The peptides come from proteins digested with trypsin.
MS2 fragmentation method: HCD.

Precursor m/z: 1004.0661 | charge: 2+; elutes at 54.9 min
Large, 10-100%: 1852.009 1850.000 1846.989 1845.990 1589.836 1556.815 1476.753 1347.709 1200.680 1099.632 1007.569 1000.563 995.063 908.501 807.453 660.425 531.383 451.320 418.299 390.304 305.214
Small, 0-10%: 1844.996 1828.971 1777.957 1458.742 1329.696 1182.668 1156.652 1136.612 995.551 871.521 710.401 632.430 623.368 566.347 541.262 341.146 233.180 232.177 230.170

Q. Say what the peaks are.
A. intact tag 305.214, internal-EPN 341.146, a1 390.304, b1 418.299, y1 451.320, b2 531.383, internal-PNEVT 541.262, y2 566.347, y3 623.368, a3 632.430, b3 660.425, y4 710.401, y5 807.453, b5 871.521, y6 908.501, parent-H2O^2+ 995.063, parent-NH3^2+ 995.551, b6 1000.563, y7 1007.569, b7 1099.632, y8 1136.612, b8-H2O 1182.668, b8 1200.680, y10-H2O 1329.696, y10 1347.709, y11-H2O 1458.742, y11 1476.753, b12 1556.815, y12 1589.836

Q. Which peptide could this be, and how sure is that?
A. (+304.21)-IIEPNEVTPSGDK(+304.21), 99%